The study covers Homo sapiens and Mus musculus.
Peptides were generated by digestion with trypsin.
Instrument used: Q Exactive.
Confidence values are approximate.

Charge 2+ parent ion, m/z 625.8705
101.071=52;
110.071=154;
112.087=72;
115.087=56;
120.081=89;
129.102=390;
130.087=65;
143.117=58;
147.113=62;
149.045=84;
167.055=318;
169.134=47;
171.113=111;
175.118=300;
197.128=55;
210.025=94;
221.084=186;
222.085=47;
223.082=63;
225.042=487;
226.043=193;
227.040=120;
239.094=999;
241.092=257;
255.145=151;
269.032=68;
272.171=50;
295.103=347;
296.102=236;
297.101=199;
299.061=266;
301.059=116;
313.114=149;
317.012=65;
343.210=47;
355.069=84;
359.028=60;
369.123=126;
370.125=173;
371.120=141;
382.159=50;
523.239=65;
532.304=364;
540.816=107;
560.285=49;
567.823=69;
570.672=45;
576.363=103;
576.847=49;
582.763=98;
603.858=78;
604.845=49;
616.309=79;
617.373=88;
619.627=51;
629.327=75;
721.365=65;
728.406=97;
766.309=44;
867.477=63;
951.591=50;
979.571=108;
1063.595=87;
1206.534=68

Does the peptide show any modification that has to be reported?
No, none.

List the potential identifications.
VAPVRVGTQAPR (0.99)

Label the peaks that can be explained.
  175.118 y1
  272.171 y2
  343.210 y3
  629.327 y6
  728.406 y7
  540.816 y10^2
  171.113 b2
  979.571 b10
  255.145 y2-NH3
  867.477 y8-NH3
  1063.595 y10-NH3
  532.304 y10-NH3^2
  567.823 y11-NH3^2
  143.117 a2
  101.071 Imm-Q
  112.087 Imm-R-NH3

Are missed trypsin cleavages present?
1, on the C-terminal side of R5.

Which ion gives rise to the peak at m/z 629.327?
m/z 629.327 is labelled y6, which refers to the last 6 residues (GTQAPR), charge 1+.

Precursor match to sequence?
A theoretical m/z of 625.8700 puts the error at +0.8 ppm.